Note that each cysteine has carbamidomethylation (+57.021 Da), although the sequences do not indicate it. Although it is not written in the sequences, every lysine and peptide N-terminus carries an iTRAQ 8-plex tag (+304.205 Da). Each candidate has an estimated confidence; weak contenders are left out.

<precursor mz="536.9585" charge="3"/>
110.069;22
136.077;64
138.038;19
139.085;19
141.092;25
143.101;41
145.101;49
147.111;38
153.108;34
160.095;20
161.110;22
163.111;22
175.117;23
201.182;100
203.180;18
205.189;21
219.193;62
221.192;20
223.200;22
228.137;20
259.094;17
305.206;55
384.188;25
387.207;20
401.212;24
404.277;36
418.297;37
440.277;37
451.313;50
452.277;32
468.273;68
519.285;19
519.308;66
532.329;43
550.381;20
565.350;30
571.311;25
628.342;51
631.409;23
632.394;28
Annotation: 136.077 Imm-Y, 175.117 y1, 228.137 internal VGA, 305.206 cleaved tag, 384.188 y3-NH3, 401.212 y3, 440.277 a1, 468.273 b1, 571.311 y5, 628.342 y6
Proposed peptide: YPPGYVGAVPER [99%]
PTMs: only the fixed ones | Formula: C68[13C]7H113N18[15N]O20 | Monoisotopic mass: 1607.8614 Da | Error: -4.8 ppm | Share of listed intensity explained: 29% | Cleavages seen: 5 of 11 | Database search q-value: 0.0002 | Taxon: Arachis hypogaea | Precursor neutral mass: 1607.854 Da | Order not shown by the fragments: P2-V6, A8-V9, P10-E11

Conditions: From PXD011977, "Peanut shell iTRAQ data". The origin of the sample is Arachis hypogaea. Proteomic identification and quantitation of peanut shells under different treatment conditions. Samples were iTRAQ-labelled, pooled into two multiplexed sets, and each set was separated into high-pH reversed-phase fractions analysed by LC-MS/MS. Sample conditions: run type: fraction series; material: shell; extract: high-pH reversed-phase peptide fraction; itraq channels: mixed treatment conditions. The protein sample was treated with trypsin for digestion. The peptides were measured on TripleTOF 5600.